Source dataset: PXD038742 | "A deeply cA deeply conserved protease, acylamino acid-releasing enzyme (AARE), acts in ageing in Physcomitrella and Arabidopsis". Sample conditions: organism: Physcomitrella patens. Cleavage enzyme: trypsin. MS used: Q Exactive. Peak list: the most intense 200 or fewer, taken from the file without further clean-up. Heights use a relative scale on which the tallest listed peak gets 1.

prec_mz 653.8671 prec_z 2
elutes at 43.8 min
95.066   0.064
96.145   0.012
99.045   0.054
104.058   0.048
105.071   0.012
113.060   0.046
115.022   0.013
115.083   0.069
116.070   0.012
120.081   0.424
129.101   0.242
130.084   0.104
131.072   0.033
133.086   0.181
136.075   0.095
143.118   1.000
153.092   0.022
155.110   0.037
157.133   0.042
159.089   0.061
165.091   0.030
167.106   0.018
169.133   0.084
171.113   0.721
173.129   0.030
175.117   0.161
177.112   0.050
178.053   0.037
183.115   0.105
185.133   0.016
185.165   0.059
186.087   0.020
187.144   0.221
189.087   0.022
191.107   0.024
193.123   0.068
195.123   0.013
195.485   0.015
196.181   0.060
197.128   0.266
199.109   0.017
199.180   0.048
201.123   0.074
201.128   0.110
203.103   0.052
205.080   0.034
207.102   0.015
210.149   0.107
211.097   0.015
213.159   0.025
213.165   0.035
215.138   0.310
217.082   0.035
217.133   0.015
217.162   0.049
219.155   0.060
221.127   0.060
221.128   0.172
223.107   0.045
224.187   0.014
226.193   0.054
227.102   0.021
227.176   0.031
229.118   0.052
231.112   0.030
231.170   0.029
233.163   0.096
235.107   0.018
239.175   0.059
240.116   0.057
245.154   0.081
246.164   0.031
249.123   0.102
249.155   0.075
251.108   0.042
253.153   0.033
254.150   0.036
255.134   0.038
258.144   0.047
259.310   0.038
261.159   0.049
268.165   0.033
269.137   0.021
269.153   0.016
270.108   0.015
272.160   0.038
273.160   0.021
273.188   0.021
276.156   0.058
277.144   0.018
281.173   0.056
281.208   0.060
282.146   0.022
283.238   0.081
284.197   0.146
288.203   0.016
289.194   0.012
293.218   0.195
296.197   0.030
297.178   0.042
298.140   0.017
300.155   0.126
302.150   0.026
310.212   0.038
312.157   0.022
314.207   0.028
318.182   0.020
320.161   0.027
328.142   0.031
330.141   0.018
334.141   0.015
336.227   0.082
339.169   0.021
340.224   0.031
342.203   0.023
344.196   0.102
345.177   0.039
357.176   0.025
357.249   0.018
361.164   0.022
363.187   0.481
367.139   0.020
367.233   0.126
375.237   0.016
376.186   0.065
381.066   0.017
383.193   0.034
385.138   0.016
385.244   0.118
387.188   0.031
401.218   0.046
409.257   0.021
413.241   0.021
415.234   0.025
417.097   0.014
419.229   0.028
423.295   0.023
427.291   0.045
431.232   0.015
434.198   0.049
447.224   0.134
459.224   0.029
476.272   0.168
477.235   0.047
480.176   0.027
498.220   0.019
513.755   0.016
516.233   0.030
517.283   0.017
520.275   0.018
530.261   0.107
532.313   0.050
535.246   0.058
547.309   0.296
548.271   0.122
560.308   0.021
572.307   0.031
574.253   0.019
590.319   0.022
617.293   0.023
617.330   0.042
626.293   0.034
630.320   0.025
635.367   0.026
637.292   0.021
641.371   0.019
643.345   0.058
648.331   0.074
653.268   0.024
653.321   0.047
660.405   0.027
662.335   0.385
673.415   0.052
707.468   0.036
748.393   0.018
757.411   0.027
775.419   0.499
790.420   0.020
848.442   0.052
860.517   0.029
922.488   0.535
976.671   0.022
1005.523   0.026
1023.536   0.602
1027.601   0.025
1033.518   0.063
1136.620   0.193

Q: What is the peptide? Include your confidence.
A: AVITFLDAISEK, 99%

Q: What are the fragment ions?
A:
F immonium	120.08
y_1-H2O	129.10
y_1-NH3	130.08
a_2	143.12
b_2	171.11
int(IS-CO)	173.13
int(IS-H2O)	183.12
int(VI-CO)	185.17
int(IT-CO)	187.14
int(SE-CO)	189.09
int(IT-H2O)	197.13
int(IS)	201.12
int(VI)	213.16
int(IT)	215.14
int(SE)	217.08
int(TF-CO)	221.13
int(LD)	229.12
int(TF-H2O)	231.11
int(FL-CO)	233.16
int(TF)	249.12
int(AIS-H2O)	254.15
y_2-H2O	258.14
int(FL)	261.16
int(AIS)	272.16
y_2	276.16
b_3	284.20
int(VIT-H2O)	296.20
int(LDA)	300.16
int(VIT)	314.21
y_3-H2O	345.18
a_4	357.25
y_3	363.19
b_4-H2O	367.23
int(FLD)	376.19
b_4	385.24
int(DAIS)	387.19
int(LDAI)	413.24
int(FLDA)	447.22
y_4	476.27
int(TFLD)	477.24
b_5	532.31
y_5	547.31
y_6	662.34
y_7-H2O	757.41
y_7	775.42
y_8	922.49
y_9-H2O	1005.52
y_9	1023.54
y_10	1136.62

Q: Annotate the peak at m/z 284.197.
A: The signal at m/z 284.197 corresponds to b_3, namely the first 3 residues (AVI), charge 1+.